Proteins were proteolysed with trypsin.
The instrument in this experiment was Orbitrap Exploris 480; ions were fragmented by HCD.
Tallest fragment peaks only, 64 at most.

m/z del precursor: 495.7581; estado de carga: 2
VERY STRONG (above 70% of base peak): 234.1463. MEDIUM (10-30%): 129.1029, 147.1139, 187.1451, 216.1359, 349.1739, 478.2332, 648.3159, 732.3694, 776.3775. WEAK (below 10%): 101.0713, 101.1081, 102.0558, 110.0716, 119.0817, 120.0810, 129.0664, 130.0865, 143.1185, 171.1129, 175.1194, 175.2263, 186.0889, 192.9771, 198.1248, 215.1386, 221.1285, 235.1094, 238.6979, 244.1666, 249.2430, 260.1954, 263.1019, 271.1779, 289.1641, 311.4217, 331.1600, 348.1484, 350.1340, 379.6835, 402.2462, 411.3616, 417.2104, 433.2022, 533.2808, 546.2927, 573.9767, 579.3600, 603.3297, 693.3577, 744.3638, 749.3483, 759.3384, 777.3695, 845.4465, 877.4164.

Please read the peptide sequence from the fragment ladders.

The precursor has m/z 495.7581 and charge 2+, which gives a neutral mass of 989.502 Da.

y series, C-terminal end first, starting from the mass of water plus a proton (19.018):
y1 175.1194: +156.1016 = R
y2 289.1641: +114.0447 = N
y3 402.2462: +113.0821 = L/I
y4 533.2808: +131.0346 = M
y5 648.3159: +115.0351 = D
y6 776.3775: +128.0616 = Q
The whole peptide (MH+) lies 214.13 above the last y ion, matching possibly L/I + T

That gives (214.13 Da)QDMLNR; these steps do not settle the rest. Mass does not tell L from I, so L stands for either.

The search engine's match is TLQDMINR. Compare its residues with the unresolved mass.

214.13: TL, 214.132 by calculation
The whole peptide comes to 989.496 Da, against 989.502 measured.

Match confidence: 0.99
Marked peaks:
187.1451: a2
776.3775: y6
648.3159: y5
533.2808: y4
101.0713: immonium Q
759.3384: y6-NH3
215.1386: b2
175.1194: y1
289.1641: y2
402.2462: y3
379.6835: y6-H2O²⁺